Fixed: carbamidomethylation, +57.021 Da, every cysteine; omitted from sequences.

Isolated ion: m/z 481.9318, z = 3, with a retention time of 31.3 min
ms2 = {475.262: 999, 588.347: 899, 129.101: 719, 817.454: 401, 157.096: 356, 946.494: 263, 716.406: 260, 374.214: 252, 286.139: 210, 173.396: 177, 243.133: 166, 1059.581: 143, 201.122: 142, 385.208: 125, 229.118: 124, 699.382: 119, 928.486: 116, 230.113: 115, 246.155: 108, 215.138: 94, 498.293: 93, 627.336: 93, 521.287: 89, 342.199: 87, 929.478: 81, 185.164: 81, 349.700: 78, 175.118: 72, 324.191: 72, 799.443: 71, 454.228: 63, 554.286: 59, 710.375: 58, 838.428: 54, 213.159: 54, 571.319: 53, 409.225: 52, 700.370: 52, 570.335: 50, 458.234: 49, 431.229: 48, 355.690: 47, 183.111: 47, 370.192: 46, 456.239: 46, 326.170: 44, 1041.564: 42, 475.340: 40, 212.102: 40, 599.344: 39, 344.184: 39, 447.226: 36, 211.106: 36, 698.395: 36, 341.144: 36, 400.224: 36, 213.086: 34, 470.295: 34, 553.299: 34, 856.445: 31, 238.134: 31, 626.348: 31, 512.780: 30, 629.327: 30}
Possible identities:
1. GVEVLETQLTQAR 0.99
Elemental formula: C61H106N18O22; Calculated mass: 1442.7729 Da; Error: +0.5 ppm; Share of listed intensity explained: 89%; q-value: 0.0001; Protein: Cell wall synthesis protein Wag31 (divIVA, A0A0D8FTM7); Position in protein: 38-50; Organism: Ferrimicrobium acidiphilum
Annotated peaks: 129.101: a2 | 157.096: b2 | 175.118: y1 | 185.164: int(VL-CO) | 201.122: int(VE-CO) | 211.106: int(VE-H2O) | 212.102: int(TQ-H2O) | 213.159: int(VL) | 215.138: int(LT) | 229.118: int(VE) | 230.113: int(TQ) | 238.134: y4(2+) | 243.133: int(LE) | 246.155: y2 | 286.139: b3 | 324.191: int(EVL-H2O) | 326.170: int(LET-H2O) | 342.199: int(EVL) | 344.184: int(LET) | 349.700: y6-H2O(2+) | 374.214: y3 | 385.208: b4 | 400.224: y7-H2O(2+) | 409.225: y7(2+) | 458.234: y4-NH3 | 470.295: a5 | 475.262: y4 | 498.293: b5 | 521.287: y9-H2O(2+) | 570.335: y5-H2O | 571.319: y5-NH3 | 588.347: y5 | 599.344: a6 | 627.336: b6 | 698.395: y6-H2O | 699.382: y6-NH3 | 710.375: b7-H2O | 716.406: y6 | 799.443: y7-H2O | 817.454: y7 | 838.428: b8-H2O | 856.445: b8 | 928.486: y8-H2O | 929.478: y8-NH3 | 946.494: y8 | 1041.564: y9-H2O | 1059.581: y9

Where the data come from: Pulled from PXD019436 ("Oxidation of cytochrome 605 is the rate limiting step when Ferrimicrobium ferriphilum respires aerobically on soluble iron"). Sample: Ferrimicrobium acidiphilum DSM 19497. Conditions of this sample: run type: fraction series; strain: DSM 19497; material: cells; fraction: basic reverse phase fraction 08. The enzyme used for digestion was trypsin. Acquired on Orbitrap Fusion with HCD.